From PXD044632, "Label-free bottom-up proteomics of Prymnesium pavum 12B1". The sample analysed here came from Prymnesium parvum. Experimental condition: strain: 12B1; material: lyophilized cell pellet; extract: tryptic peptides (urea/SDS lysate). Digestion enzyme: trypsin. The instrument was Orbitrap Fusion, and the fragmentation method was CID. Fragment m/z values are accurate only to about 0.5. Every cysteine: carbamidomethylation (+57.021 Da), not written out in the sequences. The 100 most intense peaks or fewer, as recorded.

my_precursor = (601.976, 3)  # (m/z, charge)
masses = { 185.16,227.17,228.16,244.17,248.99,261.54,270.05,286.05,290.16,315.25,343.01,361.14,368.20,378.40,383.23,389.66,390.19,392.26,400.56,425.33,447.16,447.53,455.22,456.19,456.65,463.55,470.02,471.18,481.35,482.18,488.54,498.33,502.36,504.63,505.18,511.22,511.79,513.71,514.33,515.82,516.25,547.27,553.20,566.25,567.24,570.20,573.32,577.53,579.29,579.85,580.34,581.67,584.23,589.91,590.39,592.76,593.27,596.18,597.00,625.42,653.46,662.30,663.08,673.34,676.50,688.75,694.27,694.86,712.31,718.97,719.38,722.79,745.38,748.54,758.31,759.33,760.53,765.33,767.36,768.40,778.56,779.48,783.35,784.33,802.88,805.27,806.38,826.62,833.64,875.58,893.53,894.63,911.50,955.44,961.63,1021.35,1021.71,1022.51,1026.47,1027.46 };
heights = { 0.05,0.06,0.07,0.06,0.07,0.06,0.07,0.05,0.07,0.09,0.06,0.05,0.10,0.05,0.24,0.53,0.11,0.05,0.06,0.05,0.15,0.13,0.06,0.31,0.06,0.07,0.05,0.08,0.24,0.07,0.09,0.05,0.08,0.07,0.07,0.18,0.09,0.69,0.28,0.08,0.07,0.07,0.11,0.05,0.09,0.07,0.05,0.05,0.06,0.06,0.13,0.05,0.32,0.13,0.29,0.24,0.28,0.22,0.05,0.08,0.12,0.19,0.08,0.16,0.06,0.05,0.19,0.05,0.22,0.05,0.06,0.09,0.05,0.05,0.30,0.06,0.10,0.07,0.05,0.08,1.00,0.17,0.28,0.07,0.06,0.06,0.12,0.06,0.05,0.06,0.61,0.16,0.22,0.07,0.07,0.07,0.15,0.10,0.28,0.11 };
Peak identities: 368.20 [y3]; 481.35 [y4]; 580.34 [y5]; 778.56 [y7]; 389.66 [y7^2]; 893.53 [y8]; 1021.71 [y9]; 511.22 [y9^2]; 590.39 [y11^2]; 712.31 [b7]; 783.35 [b8]; 392.26 [b8^2]; 911.50 [b9]; 456.19 [b9^2]; 1026.47 [b10]; 513.71 [b10^2]; 662.30 [b13^2]; 760.53 [y7-H2O]; 694.27 [b7-H2O]; 765.33 [b8-H2O]; 383.23 [b8-H2O^2]; 653.46 [b13-H2O^2]; 447.16 [y8^2 or b9-H2O^2]; 596.18 [precursor-H2O^3]; 482.18 [y4 13C]; 779.48 [y7 13C]; 784.33 [b8 13C]; 894.63 [y8 13C]; 1027.46 [b10 13C]
Matches:
1) IHTSDASAQDPTVLVLH (high, 99%)
Calculated mass: 1802.9163 Da | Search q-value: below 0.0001 | Source protein: Uncharacterized protein (AB1Y20_020817, A0AB34JYP8) | Neutral mass: 1802.906 Da | Order taken from the database: I1-A6, P11-T12, V15-H17